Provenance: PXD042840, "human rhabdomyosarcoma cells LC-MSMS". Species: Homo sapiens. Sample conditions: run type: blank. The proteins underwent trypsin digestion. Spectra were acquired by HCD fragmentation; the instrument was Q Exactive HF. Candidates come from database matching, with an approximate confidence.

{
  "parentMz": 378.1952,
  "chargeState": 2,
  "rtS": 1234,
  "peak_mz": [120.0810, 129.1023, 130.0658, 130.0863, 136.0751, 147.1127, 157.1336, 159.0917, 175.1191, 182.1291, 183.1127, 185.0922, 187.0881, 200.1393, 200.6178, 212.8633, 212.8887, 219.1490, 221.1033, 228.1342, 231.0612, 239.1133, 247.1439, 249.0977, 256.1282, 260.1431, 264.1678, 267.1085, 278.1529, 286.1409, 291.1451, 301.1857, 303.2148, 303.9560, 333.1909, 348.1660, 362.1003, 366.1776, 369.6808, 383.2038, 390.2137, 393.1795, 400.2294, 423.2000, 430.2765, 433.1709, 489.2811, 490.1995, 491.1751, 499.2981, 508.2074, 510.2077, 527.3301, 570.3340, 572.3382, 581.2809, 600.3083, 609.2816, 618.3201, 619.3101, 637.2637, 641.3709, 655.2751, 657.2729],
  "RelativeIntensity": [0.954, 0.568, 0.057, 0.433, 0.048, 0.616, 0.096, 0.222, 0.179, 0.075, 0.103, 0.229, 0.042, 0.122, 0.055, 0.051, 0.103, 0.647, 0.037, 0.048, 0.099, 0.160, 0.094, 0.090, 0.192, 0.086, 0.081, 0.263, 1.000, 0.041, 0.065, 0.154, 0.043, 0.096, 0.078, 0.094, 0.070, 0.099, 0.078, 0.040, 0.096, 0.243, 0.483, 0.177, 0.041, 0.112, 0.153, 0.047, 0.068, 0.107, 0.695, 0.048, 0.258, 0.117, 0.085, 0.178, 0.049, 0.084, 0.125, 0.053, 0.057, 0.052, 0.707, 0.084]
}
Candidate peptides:
1. HDLGSAR, probability 0.85
Chemical formula: C30H50N12O11
Intensity explained: 8%
Bond coverage: 4 of 6
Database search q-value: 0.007
Protein's organism: Homo sapiens
Precursor neutral mass: 754.376 Da
Peaks accounted for: 175.1191 = y1 | 333.1909 = y3 | 348.1660 = b3-H2O | 366.1776 = b3 | 369.6808 = p-NH3(2+) | 390.2137 = y4 | 423.2000 = b4 | 600.3083 = y6-H2O | 618.3201 = y6